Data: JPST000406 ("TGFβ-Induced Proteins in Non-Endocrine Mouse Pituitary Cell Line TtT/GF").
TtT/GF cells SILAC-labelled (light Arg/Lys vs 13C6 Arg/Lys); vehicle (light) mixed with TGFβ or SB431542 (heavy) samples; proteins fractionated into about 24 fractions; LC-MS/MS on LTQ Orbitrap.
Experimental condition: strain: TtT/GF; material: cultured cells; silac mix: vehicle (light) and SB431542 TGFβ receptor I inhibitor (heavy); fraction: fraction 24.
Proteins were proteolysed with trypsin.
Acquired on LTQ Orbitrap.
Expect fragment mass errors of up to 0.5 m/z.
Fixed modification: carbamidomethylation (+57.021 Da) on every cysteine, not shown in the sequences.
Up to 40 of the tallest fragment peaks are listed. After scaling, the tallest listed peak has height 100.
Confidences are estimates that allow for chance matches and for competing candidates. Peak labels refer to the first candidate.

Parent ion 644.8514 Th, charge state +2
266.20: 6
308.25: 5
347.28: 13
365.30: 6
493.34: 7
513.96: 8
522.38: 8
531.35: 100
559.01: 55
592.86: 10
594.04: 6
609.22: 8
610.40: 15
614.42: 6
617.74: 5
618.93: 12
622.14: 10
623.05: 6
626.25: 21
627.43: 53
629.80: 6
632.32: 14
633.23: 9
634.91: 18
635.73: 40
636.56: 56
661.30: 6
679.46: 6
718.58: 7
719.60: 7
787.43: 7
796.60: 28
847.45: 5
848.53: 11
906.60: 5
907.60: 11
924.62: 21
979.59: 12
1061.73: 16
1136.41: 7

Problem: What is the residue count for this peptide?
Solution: Residues: 11.

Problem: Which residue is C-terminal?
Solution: Lysine, K.

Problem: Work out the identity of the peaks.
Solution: y_2 (266.20), b_3-H2O (347.28), b_3 (365.30), b_4 (493.34), y_9-H2O²⁺ (522.38), y_9²⁺ (531.35), y_5 (610.40), p-H2O²⁺ (635.73), b_6-H2O (661.30), b_6 (679.46), y_7 (796.60), y_8-H2O (906.60), y_8-NH3 (907.60), y_8 (924.62), y_9 (1061.73)

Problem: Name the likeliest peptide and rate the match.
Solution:
#1 NIHQSVSEQIK(+6) - 99%

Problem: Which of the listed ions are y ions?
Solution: y2, y5, y7, y8 and y9.

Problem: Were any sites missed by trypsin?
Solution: No missed cleavages.

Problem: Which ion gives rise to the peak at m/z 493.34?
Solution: For m/z 493.34, the assignment is b_4: the first 4 residues (NIHQ), charge 1+.

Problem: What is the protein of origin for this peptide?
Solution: Calcium/calmodulin-dependent protein kinase type 1 (Camk1, Q91YS8), residues 285 to 295.